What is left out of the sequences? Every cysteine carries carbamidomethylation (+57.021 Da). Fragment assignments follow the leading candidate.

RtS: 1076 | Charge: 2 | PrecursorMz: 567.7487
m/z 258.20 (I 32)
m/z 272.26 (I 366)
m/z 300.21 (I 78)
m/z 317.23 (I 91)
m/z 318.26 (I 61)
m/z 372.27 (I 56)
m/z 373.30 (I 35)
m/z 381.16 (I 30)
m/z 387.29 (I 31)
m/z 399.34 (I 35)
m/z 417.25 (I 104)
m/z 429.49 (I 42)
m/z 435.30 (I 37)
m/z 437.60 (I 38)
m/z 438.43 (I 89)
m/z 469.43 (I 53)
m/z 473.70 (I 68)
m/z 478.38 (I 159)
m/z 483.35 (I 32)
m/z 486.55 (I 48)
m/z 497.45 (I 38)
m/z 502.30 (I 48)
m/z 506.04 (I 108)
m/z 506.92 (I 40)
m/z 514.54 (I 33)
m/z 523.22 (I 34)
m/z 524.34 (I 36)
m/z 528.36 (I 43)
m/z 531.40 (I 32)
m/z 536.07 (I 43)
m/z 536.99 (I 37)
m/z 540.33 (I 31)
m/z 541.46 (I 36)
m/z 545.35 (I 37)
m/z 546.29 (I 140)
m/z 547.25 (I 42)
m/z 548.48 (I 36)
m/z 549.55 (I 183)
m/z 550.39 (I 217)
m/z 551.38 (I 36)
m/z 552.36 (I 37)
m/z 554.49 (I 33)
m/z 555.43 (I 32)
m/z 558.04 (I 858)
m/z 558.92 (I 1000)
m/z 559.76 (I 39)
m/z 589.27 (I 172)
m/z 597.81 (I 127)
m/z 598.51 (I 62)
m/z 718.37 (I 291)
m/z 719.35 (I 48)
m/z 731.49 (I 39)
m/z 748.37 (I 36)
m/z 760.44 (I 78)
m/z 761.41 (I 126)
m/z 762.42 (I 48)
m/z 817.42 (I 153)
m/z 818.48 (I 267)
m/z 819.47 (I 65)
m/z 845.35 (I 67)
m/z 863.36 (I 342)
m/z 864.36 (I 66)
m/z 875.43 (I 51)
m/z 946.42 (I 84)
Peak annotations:
272.26	y2+
300.21	b3-H2O+
387.29	y3+
417.25	b4+
502.30	y4+
528.36	b5-H2O+
546.29	b5+
547.25	b5+ isotope
558.92	parent-H2O++
589.27	y5+
718.37	y6+
719.35	y6+ isotope
748.37	b7+
817.42	y7+
845.35	b8-H2O+
863.36	b8+
864.36	b8+ isotope
946.42	y8+
Best match: STEVESDDPR (very high)
Modifications: none | Bond coverage: 7 of 9 | Cleavage: one end was not made by the enzyme

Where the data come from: Material from Magallana gigas was analysed. Sample details: material: gill mitochondria; extract: phosphoprotein-enriched mitochondrial proteins. The proteins underwent trypsin digestion. Note that fragmentation was by CID. The fragment scans are low resolution (about ±0.5 m/z).